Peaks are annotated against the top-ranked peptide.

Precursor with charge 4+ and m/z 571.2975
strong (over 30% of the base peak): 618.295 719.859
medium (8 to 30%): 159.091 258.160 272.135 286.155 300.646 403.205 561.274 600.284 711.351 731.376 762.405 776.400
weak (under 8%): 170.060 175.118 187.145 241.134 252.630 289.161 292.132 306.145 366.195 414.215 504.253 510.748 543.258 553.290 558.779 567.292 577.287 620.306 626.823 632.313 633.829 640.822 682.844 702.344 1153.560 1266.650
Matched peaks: y(1) +R = 175.12; y(2) +N = 289.16; y(3) +N = 403.21; y(4) +T = 504.25; y(4)^2+ = 252.63; y(5) +G = 561.27; y(6) +G = 618.30; y(7) +I = 731.38; y(7)^2+ = 366.20; b(2) +WV = 286.16; b(3) +Q = 414.22; b(4) +E = 543.26; b(8)^2+ = 510.75; b(9)^2+ +L = 567.29; b(10)^2+ +F = 640.82; b(12)^2+ +TG = 719.86; b(13)^2+ +L = 776.40; y(2)-NH3 = 272.14; y(6)-H2O = 600.28; y(6)-H2O^2+ = 300.65; b(9)-NH3^2+ = 558.78; b(10)-NH3^2+ = 632.31; b(12)-NH3^2+ = 711.35; a(2) = 258.16; internal-FTG = 306.15; imm. W = 159.09
Rank 1: WVQEKPDHLFTGLIGGTNNR
Confidence: 99%
Close rivals: none
Calculated monoisotopic mass: 2281.1604 Da; Mass error: +0.2 ppm; Matched intensity: 84%; Measured neutral mass: 2281.161 Da; Peptide ends: one end was not made by the enzyme

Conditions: Species sampled: Mus musculus. Conditions of this sample: material: brain. The proteins had been digested by trypsin. Spectra were acquired on Q Exactive.